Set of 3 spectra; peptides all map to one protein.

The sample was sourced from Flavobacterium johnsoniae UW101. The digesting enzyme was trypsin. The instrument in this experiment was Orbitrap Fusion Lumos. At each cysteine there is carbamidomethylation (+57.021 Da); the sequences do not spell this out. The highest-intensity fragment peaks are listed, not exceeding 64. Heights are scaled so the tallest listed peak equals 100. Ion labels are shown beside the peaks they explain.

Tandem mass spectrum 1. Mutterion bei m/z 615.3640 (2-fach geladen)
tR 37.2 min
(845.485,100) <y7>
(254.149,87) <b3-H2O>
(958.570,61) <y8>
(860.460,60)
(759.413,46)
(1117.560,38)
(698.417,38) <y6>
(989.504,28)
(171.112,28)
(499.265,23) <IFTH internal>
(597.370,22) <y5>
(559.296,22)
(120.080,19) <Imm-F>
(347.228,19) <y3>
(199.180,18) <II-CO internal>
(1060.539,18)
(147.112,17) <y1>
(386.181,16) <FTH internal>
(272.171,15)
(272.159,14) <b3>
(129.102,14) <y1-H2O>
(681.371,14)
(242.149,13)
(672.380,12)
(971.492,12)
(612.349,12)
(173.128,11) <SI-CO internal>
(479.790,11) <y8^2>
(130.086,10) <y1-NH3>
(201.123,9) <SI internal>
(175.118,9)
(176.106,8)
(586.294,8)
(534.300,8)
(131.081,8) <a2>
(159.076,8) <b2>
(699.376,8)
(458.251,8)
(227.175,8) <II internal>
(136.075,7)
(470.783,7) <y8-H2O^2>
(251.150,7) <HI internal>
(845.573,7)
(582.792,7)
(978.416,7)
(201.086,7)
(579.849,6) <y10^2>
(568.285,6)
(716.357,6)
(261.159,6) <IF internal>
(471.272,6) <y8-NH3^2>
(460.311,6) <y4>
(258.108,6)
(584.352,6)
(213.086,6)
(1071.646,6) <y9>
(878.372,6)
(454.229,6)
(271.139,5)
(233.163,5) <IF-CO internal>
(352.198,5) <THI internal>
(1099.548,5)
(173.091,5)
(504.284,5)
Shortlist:
1) ASIIFTHISLK (prob. 0.99)
Probable second peptide in the scan: LGAETSLTWPR (2+, m/z 615.83): 171.11 b2, 175.12 y1, 242.15 b3, 272.17 y2, 458.25 y3, 559.30 y4, 672.38 y5, 759.41 y6, 860.46 y7, 989.50 y8, 1060.54 y9, 1117.56 y10

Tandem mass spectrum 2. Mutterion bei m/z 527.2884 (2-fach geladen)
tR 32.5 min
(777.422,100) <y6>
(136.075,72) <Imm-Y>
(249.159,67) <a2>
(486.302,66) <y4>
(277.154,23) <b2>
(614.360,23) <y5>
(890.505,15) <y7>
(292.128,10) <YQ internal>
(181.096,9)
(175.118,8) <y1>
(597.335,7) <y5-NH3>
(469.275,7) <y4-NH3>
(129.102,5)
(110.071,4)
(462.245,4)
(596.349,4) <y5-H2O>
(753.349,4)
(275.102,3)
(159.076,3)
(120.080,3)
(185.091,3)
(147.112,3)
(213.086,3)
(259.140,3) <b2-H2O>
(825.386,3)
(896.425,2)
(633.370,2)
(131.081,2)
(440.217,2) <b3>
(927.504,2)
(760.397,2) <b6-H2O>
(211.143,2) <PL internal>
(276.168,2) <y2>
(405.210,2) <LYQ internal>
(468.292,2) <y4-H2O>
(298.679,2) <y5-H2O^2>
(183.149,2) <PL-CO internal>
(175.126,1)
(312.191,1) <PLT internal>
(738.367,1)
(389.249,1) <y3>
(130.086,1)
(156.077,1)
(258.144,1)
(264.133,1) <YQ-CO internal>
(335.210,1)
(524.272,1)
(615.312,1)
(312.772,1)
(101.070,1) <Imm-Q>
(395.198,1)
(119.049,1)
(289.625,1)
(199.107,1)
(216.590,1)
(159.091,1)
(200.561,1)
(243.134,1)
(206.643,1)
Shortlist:
1) YLYQPLTR (prob. 0.99)

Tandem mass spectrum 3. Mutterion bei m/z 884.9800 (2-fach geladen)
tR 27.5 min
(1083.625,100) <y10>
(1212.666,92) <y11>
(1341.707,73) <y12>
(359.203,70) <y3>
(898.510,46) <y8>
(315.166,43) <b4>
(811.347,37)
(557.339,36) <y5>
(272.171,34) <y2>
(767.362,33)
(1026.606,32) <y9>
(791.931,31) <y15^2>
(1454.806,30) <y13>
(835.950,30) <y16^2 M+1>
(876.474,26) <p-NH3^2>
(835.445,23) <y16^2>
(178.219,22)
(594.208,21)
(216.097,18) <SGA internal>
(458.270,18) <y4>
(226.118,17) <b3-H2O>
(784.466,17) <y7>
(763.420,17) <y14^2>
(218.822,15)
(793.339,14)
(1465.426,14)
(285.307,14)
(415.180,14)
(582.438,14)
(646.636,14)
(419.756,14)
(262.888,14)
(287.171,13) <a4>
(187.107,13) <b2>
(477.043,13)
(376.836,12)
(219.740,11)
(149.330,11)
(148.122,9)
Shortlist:
1) VSGALEEGKNQVVVSPR (prob. 0.99)

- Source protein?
  TonB-dependent receptor, plug (Fjoh_0118, A5FNS1).

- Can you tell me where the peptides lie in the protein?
  ASIIFTHISLK (68-78), YLYQPLTR (312-319), VSGALEEGKNQVVVSPR (533-549).

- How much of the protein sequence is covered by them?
  36 of the 821 residues, or 4%.